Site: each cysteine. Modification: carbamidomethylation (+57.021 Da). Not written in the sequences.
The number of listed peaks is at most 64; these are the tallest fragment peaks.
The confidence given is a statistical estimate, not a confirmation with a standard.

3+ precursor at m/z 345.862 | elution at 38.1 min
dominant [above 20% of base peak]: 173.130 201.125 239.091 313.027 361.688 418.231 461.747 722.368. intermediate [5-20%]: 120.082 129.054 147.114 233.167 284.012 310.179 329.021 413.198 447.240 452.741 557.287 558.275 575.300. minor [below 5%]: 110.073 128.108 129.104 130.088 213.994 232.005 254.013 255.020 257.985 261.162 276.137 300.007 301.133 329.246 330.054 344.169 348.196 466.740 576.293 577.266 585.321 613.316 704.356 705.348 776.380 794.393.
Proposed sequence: ISLFQHYK [99%]
Monoisotopic mass: 1034.5549 Da; Bonds covered: 7 of 7; Neutral mass: 1034.564 Da; Stretches of unproven order: none
Peak assignments:
y7 2+: 461.747
a2: 173.130
y5: 722.368
b2: 201.125
y6 2+: 418.231
y5 2+: 361.688
y4: 575.300
y3: 447.240
y2: 310.179
imm F: 120.082
y4-NH3: 558.275
y1: 147.114
LF-CO internal: 233.167
y7-H2O 2+: 452.741
FQH internal: 413.198
y4-H2O: 557.287
y5-NH3: 705.348
HY internal: 301.133
y1-NH3: 130.088
FQ internal: 276.137
y1-H2O: 129.104
imm H: 110.073
LF internal: 261.162
SLF internal: 348.196

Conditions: This one is from Homo sapiens. Enzyme: trypsin. Fragmentation by HCD.